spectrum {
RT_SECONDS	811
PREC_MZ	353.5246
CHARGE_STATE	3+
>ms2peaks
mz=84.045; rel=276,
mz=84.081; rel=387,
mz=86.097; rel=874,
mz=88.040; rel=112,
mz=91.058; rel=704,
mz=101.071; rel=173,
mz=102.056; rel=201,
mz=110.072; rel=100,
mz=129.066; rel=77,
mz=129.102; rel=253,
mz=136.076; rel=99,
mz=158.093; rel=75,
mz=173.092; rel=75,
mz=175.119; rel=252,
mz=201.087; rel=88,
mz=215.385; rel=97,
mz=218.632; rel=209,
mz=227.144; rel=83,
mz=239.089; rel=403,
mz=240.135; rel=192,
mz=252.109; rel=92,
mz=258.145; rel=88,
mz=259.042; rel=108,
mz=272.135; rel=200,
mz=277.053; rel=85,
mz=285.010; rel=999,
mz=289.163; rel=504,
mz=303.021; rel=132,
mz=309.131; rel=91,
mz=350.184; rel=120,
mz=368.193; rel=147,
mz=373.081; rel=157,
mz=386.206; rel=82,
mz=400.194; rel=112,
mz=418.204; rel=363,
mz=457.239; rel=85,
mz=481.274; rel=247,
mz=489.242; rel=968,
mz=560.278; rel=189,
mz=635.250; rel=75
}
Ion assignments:
imm E-H2O 84.045
imm K-NH3 84.081
imm L/I 86.097
imm Q 101.071
a1 102.056
y1-NH3 158.093
internal-AE-CO 173.092
y1 175.119
internal-AE 201.087
b2-H2O 240.135
b2 258.145
y2-NH3 272.135
y2 289.163
b3-H2O 368.193
b3 386.206
y3-H2O 400.194
y3 418.204
b4-H2O 481.274
y4 489.242
y5 560.278
Ranking:
- EKQLAAENR [very strong]
PTMs: none
Molecular formula: C43H75N15O16
Protein: Myosin-9 (MYH9, P35579)
Position in protein: 859-867
Order not fixed by the main ion series: E1-K2

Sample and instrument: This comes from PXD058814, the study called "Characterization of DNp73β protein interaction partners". This sample is of Homo sapiens origin. Conditions of this sample: strain: Saos-2; material: cells; genotype: adenoviral overexpression of DNp73beta; extract: co-immunoprecipitate. The digest was prepared with trypsin. Which instrument and fragmentation? Q Exactive HF and HCD.